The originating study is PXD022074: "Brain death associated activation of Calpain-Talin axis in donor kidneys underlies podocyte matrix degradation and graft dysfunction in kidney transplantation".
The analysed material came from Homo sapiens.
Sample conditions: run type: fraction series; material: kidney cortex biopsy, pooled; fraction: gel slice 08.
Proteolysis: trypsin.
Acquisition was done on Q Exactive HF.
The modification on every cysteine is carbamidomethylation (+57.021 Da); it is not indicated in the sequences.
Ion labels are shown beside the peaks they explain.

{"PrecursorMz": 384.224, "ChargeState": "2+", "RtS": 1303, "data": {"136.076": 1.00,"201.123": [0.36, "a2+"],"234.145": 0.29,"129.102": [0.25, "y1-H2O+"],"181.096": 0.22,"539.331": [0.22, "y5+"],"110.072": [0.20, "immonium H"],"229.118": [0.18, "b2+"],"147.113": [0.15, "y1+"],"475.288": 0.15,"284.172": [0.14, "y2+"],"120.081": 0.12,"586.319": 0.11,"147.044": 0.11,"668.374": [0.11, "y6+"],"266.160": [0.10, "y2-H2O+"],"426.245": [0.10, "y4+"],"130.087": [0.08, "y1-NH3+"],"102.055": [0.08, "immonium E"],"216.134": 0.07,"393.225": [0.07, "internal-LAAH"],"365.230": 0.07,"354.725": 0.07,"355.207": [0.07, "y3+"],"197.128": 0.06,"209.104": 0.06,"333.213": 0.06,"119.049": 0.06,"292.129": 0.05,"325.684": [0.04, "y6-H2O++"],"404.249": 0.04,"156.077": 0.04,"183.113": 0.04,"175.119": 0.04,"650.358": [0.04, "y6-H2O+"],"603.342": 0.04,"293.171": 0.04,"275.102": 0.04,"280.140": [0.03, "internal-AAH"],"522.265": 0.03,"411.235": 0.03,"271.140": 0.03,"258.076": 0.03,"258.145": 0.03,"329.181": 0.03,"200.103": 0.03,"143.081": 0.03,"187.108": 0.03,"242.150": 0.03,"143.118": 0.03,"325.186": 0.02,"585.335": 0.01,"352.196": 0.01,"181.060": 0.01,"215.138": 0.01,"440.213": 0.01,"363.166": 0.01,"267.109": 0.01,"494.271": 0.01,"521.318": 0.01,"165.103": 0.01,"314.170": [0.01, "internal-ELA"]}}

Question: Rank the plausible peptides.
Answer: VELAAHK
Assignment confidence: very strong, 99%
Other possibilities: none
Apparently also in the isolation window: YQAAVSK/2 at m/z 383.71, with y2+ 234.145, b2+ 292.129, y3+ 333.213, b3+ 363.166, y4+ 404.249, y5+ 475.288, y6+ 603.342